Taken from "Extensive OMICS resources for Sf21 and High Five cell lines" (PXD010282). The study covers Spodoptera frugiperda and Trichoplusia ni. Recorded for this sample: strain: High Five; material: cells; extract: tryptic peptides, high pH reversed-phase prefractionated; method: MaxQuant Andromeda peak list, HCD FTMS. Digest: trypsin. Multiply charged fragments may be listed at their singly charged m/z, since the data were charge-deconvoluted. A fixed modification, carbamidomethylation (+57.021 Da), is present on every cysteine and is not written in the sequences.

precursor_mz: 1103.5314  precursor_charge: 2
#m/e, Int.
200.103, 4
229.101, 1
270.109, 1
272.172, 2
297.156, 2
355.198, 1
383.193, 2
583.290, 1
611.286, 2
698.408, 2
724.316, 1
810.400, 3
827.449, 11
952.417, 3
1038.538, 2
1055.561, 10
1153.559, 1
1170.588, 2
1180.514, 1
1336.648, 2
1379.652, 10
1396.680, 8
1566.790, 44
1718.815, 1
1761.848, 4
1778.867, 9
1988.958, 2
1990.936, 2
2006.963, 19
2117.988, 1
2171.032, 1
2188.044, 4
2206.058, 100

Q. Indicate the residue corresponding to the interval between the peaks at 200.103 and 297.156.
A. The gap is 97.053, which matches proline (P), residue mass 97.053.

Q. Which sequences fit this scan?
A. AQPMPDGLPEDIDEGRVNPR [0.99]

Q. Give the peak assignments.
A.
2206.06 → prec
1566.79 → y14
2006.96 → y18
827.45 → y7
1055.56 → y9
1379.65 → y12-NH3
1778.87 → y16
1396.68 → y12
1761.85 → y16-NH3
200.10 → b2
611.29 → internal PMPDGL
1170.59 → y10
297.16 → b3
1988.96 → y18-H2O
1038.54 → y9-NH3
698.41 → y6
272.17 → y2
383.19 → internal PDGL
229.10 → internal PM
2117.99 → y19-NH3
1153.56 → y10-NH3
270.11 → internal PDG

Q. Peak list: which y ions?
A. y2, y6, y7, y9, y10, y12, y14, y16 and y18.

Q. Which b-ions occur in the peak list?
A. b2 and b3.

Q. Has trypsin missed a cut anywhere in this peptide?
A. The sequence shows 1: after R16.